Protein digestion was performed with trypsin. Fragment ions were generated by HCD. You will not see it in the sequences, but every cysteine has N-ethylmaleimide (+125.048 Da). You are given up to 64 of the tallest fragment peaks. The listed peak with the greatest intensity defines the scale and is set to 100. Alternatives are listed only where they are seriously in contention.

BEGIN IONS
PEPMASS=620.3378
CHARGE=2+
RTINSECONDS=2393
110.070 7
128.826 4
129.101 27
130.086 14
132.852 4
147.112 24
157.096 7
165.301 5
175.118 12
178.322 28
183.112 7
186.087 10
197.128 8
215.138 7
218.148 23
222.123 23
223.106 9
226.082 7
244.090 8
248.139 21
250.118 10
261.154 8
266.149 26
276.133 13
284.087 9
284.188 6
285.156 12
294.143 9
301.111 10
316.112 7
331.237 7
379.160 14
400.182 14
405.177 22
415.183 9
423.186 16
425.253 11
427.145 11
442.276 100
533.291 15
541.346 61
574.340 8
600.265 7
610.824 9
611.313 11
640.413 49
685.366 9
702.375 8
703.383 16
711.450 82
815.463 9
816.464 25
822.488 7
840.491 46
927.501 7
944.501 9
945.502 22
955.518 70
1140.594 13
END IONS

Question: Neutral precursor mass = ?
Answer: Applying (m/z − 1.00728) × 2 yields 1238.661 Da.

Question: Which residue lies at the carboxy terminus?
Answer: Arginine, i.e. R.

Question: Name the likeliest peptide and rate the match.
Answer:
1) VGQDEAVVPVAR: 99%

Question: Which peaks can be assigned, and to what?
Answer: a2 (129.101), b2 (157.096), y1 (175.118), internal-GQ (186.087), internal-VP (197.128), internal-QD (244.090), b3 (285.156), internal-GQD (301.111), internal-DEA (316.112), b4 (400.182), internal-DEAV (415.183), y4-NH3 (425.253), y4 (442.276), y10-H2O++ (533.291), y5 (541.346), b6 (600.265), y6 (640.413), y7 (711.450), y8-H2O (822.488), y8 (840.491), y9 (955.518), y11 (1140.594)